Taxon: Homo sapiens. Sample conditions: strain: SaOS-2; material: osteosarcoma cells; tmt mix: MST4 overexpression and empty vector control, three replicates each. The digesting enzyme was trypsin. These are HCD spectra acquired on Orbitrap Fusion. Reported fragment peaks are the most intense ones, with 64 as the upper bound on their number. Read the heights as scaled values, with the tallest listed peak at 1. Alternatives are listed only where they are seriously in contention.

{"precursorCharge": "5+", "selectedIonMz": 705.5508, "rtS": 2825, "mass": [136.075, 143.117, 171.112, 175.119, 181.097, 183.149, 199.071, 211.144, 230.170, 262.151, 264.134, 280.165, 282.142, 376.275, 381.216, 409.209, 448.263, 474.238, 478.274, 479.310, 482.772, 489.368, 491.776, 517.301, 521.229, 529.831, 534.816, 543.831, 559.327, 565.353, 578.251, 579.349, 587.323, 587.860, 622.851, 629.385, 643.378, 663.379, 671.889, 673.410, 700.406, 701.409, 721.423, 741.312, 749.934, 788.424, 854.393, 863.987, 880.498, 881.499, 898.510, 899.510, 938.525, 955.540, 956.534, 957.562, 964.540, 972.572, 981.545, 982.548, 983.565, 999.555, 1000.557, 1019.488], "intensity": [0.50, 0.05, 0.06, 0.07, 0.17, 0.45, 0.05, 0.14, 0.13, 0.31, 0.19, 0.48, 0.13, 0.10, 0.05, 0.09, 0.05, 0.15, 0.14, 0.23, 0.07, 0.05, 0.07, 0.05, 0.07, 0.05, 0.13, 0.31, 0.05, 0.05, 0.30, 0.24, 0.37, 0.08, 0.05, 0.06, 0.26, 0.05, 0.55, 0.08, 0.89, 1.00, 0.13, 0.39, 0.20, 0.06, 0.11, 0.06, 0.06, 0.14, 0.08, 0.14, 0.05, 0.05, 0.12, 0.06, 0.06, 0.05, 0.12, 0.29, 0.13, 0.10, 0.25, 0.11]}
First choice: (+229.16)-K(+229.16)AALDEAQGVGLDSTGYYDQEIYGGSDSR
Match probability: 99%
Other possibilities: none
Formula: C146[13C]8H237N37[15N]2O55 | Monoisotopic mass: 3522.7156 Da | Backbone bonds with an ion: 14 of 28 | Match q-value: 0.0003 | Source protein: Splicing factor 3B subunit 1 (SF3B1, O75533) | Organism: Homo sapiens
Labelled peaks: 136.075 immonium Y; 175.119 y1; 230.170 tag ion; 262.151 y2; 479.310 b5++; 521.229 y5; 543.831 b6++; 578.251 y6; 579.349 b7++; 643.378 b8++; 663.379 b9-NH3++; 671.889 b9++; 721.423 b10++; 741.312 y7; 749.934 b11++; 854.393 y8; 863.987 b13++